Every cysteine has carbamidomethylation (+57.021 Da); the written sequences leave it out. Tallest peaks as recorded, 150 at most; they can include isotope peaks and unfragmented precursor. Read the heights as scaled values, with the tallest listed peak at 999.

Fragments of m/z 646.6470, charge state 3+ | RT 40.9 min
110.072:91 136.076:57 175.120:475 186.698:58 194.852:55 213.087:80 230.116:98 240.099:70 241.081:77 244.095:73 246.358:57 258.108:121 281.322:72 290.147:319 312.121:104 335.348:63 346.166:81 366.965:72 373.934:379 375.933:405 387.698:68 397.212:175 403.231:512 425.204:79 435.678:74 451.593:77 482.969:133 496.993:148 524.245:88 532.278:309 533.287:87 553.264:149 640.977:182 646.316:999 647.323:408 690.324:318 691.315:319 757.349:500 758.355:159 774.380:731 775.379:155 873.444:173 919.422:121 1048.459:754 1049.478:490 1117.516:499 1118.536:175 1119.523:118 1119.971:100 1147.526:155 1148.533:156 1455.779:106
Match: QEAIEHIDEVQNEIDR (0.99)
Molecular formula: C80H128N24O32 | Calculated mass: 1936.9126 Da | Precursor mass error: +3.4 ppm | Share of listed intensity explained: 57% | Bonds covered: 8 of 15 | Order taken from the database: Q1-E2, A3-I7, D8-E9, Q11-N12
Marked peaks: imm. H at 110.07; y1 at 175.12; a2 at 230.12; b2-H2O at 240.10; b2-NH3 at 241.08; internal-NE at 244.10; b2 at 258.11; y2 at 290.15; b3-NH3 at 312.12; y3 at 403.23; b4-NH3 at 425.20; b9-H2O++ at 524.25; y4 at 532.28; b5-H2O at 553.26; prec-NH3+++ at 640.98; b6-H2O at 690.32; y6-NH3 at 757.35; y6-NH3 13C at 758.36; y6 at 774.38; y6 13C at 775.38; y7 at 873.44; b8-NH3 at 919.42; b9-NH3 at 1048.46; y9 at 1117.52; b10-NH3 at 1147.53; b10-NH3 13C at 1148.53

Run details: Sample origin: Homo sapiens. Ion dissociation was performed by HCD.